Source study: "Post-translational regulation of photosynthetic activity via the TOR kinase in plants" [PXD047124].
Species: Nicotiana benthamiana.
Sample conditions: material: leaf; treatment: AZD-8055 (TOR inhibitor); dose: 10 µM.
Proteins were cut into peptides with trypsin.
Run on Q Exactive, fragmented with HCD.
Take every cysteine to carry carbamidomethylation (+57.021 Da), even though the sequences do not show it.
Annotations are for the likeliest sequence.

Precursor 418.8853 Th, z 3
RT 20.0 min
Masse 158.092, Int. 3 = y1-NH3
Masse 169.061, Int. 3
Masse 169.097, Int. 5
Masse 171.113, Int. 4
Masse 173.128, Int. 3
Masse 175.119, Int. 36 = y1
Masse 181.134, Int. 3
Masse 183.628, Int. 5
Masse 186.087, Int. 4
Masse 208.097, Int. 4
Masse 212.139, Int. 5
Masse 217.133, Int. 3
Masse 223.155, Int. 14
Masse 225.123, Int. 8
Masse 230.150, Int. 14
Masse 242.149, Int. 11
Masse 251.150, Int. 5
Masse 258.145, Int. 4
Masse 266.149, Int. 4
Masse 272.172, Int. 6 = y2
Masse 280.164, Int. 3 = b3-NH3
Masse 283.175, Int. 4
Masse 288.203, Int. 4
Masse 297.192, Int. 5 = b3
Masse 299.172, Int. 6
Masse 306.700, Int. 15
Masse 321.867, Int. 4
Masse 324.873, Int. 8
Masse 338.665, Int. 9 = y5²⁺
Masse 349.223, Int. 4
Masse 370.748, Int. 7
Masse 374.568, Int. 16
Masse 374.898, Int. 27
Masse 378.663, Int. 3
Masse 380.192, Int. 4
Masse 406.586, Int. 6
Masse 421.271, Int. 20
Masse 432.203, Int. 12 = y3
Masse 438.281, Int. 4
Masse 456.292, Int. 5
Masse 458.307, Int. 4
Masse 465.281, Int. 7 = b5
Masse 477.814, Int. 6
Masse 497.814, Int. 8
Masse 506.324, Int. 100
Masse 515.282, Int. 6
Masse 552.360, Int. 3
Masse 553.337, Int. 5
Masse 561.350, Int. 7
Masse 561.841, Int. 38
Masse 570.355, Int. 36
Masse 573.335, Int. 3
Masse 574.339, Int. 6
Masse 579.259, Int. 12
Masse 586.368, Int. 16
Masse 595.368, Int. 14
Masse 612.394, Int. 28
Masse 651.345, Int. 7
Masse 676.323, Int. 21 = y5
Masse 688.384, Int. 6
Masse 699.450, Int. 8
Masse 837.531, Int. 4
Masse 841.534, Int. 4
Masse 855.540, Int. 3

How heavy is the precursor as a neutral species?
With 1.00728 as the proton mass, (m/z − 1.00728) × 3 = 1253.634 Da.

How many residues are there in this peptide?
Length: 11 residues.

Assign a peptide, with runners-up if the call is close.
KAPPANPFCPR (0.99)

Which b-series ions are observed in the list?
b3 and b5.